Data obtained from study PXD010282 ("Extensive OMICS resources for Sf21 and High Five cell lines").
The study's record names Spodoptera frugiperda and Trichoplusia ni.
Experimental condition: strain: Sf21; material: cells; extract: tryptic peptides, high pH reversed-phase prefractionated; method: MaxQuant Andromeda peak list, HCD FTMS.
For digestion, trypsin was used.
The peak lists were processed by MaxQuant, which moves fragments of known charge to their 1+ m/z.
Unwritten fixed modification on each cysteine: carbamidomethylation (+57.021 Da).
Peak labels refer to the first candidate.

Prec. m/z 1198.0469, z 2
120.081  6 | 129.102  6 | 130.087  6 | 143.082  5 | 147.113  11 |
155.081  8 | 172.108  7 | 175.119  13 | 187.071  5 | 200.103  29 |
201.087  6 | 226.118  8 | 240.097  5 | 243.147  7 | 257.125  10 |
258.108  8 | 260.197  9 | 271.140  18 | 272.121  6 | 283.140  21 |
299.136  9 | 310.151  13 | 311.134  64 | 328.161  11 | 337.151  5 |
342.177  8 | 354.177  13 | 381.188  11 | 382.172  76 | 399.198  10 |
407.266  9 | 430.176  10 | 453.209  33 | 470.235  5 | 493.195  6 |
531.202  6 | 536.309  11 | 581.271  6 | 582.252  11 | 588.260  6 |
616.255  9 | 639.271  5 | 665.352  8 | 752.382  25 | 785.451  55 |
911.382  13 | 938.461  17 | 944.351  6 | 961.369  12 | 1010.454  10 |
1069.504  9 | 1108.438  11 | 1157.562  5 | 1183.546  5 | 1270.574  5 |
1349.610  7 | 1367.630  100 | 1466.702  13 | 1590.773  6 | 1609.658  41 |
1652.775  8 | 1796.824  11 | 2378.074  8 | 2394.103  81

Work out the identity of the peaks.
{"120.081": "imm(F)", "129.102": "y1-H2O", "130.087": "y1-NH3", "143.082": "internal-AA", "147.113": "y1", "172.108": "a2", "187.071": "internal-EG", "200.103": "b2", "201.087": "internal-AE", "240.097": "b3-NH3", "257.125": "b3", "258.108": "internal-AEG", "260.197": "y2", "271.140": "internal-AGAA", "299.136": "internal-PSN", "310.151": "b4-H2O", "311.134": "b4-NH3", "328.161": "b4", "381.188": "b5-H2O", "382.172": "b5-NH3", "399.198": "b5", "407.266": "y3", "430.176": "internal-PSNM", "453.209": "b6-NH3", "470.235": "b6", "493.195": "internal-SEEF", "536.309": "y4", "581.271": "b7-H2O", "582.252": "b7-NH3", "616.255": "internal-PSNMW", "639.271": "b8-NH3", "665.352": "y5", "752.382": "y6", "911.382": "b11-H2O", "938.461": "y7", "1010.454": "b12-H2O", "1069.504": "y8", "1183.546": "y9", "1270.574": "y10", "1349.610": "y11-H2O", "1367.630": "y11", "1466.702": "y12", "1652.775": "y14", "1796.824": "y16"}

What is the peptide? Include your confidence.
QAGAAAEGSGEVPSNMWSEEFIK
Match probability: 99%

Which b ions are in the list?
b2, b3, b4, b5 and b6.

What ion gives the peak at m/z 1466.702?
m/z 1466.702 = y12; the last 12 residues (VPSNMWSEEFIK), charge 1+.